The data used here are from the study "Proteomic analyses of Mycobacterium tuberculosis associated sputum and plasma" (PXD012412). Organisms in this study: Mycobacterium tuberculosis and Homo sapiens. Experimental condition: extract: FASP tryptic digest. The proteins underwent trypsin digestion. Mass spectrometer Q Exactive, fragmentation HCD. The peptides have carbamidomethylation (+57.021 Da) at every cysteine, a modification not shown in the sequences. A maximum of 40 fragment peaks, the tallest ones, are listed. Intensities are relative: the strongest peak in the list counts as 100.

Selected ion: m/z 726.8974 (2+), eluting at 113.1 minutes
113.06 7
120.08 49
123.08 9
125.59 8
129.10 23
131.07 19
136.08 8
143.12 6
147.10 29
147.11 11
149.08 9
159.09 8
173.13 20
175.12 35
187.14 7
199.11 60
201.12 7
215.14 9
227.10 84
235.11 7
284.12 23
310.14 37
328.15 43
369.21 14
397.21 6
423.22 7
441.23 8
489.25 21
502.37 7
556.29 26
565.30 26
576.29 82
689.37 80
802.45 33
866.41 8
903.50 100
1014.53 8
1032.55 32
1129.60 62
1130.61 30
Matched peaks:
159.09 → imm(W)
173.13 → internal LS-CO
175.12 → y1
187.14 → internal TL-CO
199.11 → internal PE-CO
201.12 → internal LS
215.14 → internal TL
227.10 → internal PE
310.14 → internal PET-H2O
328.15 → internal PET
441.23 → internal IPET
489.25 → y3
556.29 → y9-H2O 2+
565.30 → y9 2+
576.29 → y4
689.37 → y5
802.45 → y6
903.50 → y7
1014.53 → y8-H2O
1032.55 → y8
1129.60 → y9
Assignment: [Gln->pyro-Glu]-QVIPETLLSWQR
Assignment confidence: 99%
Other possibilities: -
Monoisotopic mass: 1451.7773 Da; Precursor mass error: +2.1 ppm; Matched intensity: 74%; Bond coverage: 8 of 11; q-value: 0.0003; Protein's organism: Homo sapiens; Measured neutral mass: 1451.780 Da